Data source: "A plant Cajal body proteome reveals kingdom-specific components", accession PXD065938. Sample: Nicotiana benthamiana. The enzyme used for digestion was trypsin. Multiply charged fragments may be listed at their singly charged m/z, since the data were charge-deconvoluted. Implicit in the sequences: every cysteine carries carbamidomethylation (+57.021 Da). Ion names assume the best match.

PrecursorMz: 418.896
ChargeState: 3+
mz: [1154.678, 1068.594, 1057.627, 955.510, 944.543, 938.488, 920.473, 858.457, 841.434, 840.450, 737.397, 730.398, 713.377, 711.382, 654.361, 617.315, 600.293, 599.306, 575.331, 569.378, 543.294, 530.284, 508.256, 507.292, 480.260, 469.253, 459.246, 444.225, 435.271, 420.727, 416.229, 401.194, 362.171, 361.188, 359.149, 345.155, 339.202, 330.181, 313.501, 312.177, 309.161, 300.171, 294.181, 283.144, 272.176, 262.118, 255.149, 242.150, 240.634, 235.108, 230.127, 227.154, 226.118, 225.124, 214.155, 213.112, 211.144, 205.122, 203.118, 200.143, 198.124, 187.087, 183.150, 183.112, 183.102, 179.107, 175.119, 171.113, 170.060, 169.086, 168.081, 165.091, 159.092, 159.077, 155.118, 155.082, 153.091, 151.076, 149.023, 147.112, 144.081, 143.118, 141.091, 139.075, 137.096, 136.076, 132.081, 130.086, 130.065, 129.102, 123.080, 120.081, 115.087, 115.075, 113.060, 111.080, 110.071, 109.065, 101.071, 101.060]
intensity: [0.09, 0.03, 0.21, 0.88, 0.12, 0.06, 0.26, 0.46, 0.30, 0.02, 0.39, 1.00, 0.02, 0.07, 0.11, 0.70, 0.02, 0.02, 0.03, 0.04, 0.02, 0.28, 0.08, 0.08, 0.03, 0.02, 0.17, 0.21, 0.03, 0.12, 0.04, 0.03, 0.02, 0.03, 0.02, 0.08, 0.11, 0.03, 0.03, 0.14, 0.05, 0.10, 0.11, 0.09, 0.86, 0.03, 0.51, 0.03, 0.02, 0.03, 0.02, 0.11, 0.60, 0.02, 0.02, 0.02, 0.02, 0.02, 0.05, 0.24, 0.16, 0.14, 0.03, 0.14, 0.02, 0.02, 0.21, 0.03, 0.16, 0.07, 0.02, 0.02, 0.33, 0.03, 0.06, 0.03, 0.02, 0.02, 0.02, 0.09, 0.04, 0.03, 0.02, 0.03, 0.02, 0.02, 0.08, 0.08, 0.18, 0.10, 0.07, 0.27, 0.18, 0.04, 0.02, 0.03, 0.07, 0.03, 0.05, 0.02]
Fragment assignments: 101.071 is Imm-Q, 110.071 is Imm-H, 120.081 is Imm-F, 159.077 is int(SA), 159.092 is Imm-W, 175.119 is y1, 183.150 is int(LP-CO), 198.124 is int(PQ-CO), 211.144 is int(LP), 214.155 is int(QL-CO), 226.118 is int(PQ), 230.127 is y3²⁺, 242.150 is int(QL), 272.176 is a2, 300.171 is b2, 309.161 is y5²⁺, 312.177 is y2, 339.202 is int(LPQ), 420.727 is y7-H2O²⁺, 459.246 is y3, 469.253 is y8-H2O²⁺, 508.256 is b4-NH3, 530.284 is y4, 599.306 is y5-H2O, 600.293 is y5-NH3, 617.315 is y5, 713.377 is y6-NH3, 730.398 is y6, 840.450 is y7-H2O, 841.434 is y7-NH3, 858.457 is y7, 938.488 is y8-NH3, 955.510 is y8, 1068.594 is y9
Interpretation: WLPQLSAFHR
Estimated probability: 99%
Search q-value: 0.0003
Protein: Nuclear pore complex protein Nup43a (NbNup43a, W6JJA8)
Order not shown by the fragments: none